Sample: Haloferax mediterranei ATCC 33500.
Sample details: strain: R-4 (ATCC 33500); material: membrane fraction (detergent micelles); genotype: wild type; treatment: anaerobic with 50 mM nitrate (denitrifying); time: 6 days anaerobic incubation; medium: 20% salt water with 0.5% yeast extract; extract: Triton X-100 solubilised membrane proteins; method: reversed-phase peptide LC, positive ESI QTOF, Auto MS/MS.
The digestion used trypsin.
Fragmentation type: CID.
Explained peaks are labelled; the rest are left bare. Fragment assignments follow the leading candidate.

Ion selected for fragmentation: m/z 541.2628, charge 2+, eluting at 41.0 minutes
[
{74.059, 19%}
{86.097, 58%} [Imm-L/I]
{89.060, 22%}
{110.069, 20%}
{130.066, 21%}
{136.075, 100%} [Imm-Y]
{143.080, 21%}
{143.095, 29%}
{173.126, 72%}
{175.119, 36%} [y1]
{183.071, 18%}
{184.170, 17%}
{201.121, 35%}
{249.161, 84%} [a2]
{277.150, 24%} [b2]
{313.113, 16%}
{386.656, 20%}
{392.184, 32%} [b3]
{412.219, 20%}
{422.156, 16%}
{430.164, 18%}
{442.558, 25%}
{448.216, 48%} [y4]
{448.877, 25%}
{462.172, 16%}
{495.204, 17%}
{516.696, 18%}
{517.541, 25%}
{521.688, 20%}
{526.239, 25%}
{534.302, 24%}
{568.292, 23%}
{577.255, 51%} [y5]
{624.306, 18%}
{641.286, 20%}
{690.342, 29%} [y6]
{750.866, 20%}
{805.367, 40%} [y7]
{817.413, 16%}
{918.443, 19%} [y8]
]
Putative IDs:
1) YLDLEASDR [99%]
Mods: none; Elemental formula: C46H72N12O18; Theoretical neutral mass: 1080.5088 Da; Precursor error: +2.1 ppm; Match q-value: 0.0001; Source protein: DUF1684 domain-containing protein (HFX_1041, I3R3E7); Protein positions: 125-133; Species: Haloferax mediterranei; Measured neutral mass: 1080.511 Da